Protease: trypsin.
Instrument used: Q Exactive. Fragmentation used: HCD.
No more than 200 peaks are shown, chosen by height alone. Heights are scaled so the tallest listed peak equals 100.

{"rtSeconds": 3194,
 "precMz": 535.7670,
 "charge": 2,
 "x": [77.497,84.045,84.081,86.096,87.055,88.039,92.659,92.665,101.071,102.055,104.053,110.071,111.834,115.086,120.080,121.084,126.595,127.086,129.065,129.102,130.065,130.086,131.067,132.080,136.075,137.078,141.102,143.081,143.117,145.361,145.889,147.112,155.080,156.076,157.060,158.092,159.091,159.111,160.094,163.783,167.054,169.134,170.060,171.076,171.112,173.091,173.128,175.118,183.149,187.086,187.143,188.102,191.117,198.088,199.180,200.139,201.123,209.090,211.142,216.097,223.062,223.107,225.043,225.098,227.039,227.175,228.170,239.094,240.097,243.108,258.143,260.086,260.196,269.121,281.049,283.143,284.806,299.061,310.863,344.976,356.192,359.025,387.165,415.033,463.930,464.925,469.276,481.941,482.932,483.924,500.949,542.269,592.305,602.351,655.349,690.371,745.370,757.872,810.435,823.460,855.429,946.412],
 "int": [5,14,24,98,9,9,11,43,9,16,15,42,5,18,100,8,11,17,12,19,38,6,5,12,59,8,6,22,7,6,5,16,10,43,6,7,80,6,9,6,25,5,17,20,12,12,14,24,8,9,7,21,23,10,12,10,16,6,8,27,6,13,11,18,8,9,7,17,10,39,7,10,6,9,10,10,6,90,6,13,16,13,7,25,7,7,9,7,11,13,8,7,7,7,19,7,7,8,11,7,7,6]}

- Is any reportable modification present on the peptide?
  No modification to report.

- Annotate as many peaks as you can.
  156.076 [y1], 243.108 [y2], 356.192 [y3], 469.276 [y4], 655.349 [y5], 855.429 [y7], 216.097 [b2], 225.098 [y2-18], 198.088 [b2-18], 269.121 [b3-18], 87.055 [a1], 188.102 [a2], 387.165 [internal-AEW], 84.045 [imm E-18], 86.096 [imm L/I], 102.055 [imm E], 110.071 [imm H], 159.091 [imm W], 160.094 [imm W 13C]

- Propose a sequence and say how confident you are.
  NTAEWLLSH - confident

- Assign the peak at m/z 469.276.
  The annotation at m/z 469.276 is y4, which stands for the last 4 residues (LLSH), charge 1+.

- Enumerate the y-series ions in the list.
  y1, y2, y3, y4, y5 and y7.

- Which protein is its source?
  Purine nucleoside phosphorylase (PNP, P00491), residues 12 to 20.

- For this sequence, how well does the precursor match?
  The error is +0.2 ppm relative to the theoretical m/z of 535.7669.